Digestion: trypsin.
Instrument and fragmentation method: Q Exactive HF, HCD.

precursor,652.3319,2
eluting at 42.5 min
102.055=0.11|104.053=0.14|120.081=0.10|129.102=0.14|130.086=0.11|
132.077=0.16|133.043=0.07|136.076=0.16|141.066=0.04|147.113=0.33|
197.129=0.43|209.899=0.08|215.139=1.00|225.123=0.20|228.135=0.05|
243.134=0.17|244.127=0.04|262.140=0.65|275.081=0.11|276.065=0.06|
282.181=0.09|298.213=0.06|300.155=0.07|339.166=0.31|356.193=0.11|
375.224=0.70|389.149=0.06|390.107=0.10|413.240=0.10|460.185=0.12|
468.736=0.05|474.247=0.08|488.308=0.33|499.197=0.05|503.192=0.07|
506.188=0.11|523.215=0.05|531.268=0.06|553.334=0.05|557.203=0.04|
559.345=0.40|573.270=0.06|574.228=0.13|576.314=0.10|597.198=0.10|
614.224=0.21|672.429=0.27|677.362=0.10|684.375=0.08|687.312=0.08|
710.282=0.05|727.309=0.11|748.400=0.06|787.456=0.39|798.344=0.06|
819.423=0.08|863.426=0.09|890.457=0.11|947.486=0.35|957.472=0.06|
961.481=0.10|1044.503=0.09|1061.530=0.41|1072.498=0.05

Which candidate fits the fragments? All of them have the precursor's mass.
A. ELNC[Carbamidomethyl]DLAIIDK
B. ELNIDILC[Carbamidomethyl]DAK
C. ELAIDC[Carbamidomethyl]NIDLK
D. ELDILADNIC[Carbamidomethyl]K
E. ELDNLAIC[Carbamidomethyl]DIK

Result: A, ELNC[Carbamidomethyl]DLAIIDK. Counting the matched b and y ions gives 12 for A, 6 for B, 6 for C, 4 for D and 5 for E.

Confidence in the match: 99%
What each peak is: 102.055 a1 | 129.102 y1-H2O | 130.086 y1-NH3 | 133.043 Imm-C(cam) | 147.113 y1 | 215.139 a2 | 225.123 b2-H2O | 228.135 internal LN | 243.134 b2 | 244.127 y2-H2O | 262.140 y2 | 275.081 internal NC[Carbamidomethyl] | 276.065 internal C[Carbamidomethyl]D | 298.213 internal LAI | 300.155 internal DLA | 339.166 b3-H2O | 375.224 y3 | 389.149 internal C[Carbamidomethyl]DL | 390.107 internal NC[Carbamidomethyl]D | 413.240 internal DLAI | 460.185 internal C[Carbamidomethyl]DLA | 474.247 y8++ | 488.308 y4 | 499.197 b4-H2O | 503.192 internal LNC[Carbamidomethyl]D | 531.268 y9++ | 559.345 y5 | 614.224 b5-H2O | 672.429 y6 | 727.309 b6-H2O | 787.456 y7 | 798.344 b7-H2O | 947.486 y8 | 1044.503 y9-NH3 | 1061.530 y9
Probable second peptide in the scan: KPDVIMYGGMDATGGPFAK (3+, m/z 652.32): 553.334 b5 | 576.314 y6 | 677.362 y7 | 684.375 b6 | 748.400 y8 | 863.426 y9 | 961.481 b9